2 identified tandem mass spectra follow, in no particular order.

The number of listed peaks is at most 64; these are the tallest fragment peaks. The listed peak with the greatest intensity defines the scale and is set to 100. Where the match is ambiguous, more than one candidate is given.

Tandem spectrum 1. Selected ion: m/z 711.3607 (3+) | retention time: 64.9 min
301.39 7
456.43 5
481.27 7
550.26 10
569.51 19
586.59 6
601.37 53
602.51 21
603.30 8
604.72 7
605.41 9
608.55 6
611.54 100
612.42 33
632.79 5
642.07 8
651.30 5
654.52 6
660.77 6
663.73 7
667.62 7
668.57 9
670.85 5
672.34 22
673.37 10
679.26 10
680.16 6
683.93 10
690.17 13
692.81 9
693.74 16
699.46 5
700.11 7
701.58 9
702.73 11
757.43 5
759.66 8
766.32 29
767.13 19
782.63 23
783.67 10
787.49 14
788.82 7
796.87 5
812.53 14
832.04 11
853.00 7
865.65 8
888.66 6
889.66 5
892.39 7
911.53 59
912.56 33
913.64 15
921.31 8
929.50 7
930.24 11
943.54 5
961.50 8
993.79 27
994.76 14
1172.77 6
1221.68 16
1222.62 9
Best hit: KDLLVENVPYC[+71.0371]DAPTQKQ [confident, 99%]
Bond coverage: 11 of 17
Residues the ladder does not order: K1-L3, E6-N7, P9-Y10, P14-T15, K17-Q18
Matched peaks:
m/z 601.37: y5
m/z 301.39: y5(2+)
m/z 672.34: y6 +A
m/z 787.49: y7 +D
m/z 961.50: y8 +C[+71.0371]
m/z 481.27: y8(2+)
m/z 1221.68: y10 +PY
m/z 611.54: y10(2+)
m/z 782.63: y13(2+) +ENV
m/z 832.04: y14(2+) +V
m/z 888.66: y15(2+) +L
m/z 569.51: b5
m/z 812.53: b7 +EN
m/z 911.53: b8 +V
m/z 456.43: b8(2+)
m/z 586.59: b10(2+) +PY
m/z 766.32: b13(2+) +C[+71.0371]DA
m/z 865.65: b15(2+) +PT
m/z 929.50: b16(2+) +Q
m/z 654.52: y6-H2O
m/z 943.54: y8-H2O
m/z 757.43: b13-H2O(2+)
m/z 993.79: b17(2+) or y17-H2O(2+)
m/z 602.51: y5+i
m/z 912.56: b8+i
m/z 1222.62: y10+i

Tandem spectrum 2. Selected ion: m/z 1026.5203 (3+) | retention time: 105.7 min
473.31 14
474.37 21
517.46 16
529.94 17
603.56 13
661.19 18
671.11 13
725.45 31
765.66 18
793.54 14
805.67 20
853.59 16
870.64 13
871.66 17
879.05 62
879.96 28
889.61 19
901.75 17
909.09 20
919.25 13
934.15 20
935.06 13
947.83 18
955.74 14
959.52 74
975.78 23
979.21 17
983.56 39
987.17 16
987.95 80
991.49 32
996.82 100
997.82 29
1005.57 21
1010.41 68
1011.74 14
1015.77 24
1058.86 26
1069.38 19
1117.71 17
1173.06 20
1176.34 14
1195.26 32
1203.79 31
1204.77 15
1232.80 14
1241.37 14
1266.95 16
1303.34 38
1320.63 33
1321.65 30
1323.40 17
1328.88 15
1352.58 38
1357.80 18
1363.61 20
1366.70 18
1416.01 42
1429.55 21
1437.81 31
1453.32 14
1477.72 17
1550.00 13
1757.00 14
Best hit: TPLYDFHLAHGGKM[+15.9949]VAFAGWSLPVQYR [probable, 90%]
Bond coverage: 4 of 26
Residues the ladder does not order: T1-A9, H10-K13, M14-A18, W20-R27
Matched peaks:
m/z 1010.41: y18(2+)
m/z 1058.86: b9
m/z 529.94: b9(2+)
m/z 1437.81: b13
m/z 987.17: b18(2+)
m/z 1015.77: b19(2+) +G

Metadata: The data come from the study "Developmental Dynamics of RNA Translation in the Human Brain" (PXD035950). The sample derives from Homo sapiens. The sample: material: neurons. Digest: trypsin. The spectra come from LTQ Orbitrap Velos, and fragmentation was by CID. The fragment scans are low resolution (about ±0.5 m/z).